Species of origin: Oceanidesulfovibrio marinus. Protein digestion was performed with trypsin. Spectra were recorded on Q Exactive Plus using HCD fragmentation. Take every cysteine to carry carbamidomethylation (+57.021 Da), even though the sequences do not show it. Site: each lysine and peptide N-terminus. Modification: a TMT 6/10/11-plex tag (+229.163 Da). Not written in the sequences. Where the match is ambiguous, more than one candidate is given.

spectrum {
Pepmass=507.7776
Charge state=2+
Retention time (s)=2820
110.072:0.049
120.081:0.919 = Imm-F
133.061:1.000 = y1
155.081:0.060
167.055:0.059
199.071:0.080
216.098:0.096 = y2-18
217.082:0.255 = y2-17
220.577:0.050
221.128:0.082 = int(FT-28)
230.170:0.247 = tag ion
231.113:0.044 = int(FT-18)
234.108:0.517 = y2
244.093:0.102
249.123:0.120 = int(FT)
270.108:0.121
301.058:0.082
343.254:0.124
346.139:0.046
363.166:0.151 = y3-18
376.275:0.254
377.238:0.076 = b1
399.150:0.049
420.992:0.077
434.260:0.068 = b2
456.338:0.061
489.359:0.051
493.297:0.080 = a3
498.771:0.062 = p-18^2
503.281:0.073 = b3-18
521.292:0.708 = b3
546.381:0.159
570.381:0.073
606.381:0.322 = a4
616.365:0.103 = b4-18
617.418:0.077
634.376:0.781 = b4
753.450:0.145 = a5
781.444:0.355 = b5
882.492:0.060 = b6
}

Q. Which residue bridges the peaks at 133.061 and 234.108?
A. Gap: 101.047 | Match: threonine (T) | Residue mass: 101.048

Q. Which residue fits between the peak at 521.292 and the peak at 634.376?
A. Measured gap 113.084 versus residue mass 113.084: a match to leucine or isoleucine (L/I).

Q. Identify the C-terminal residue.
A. N (asparagine).

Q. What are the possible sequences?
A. FGSIFTN 99%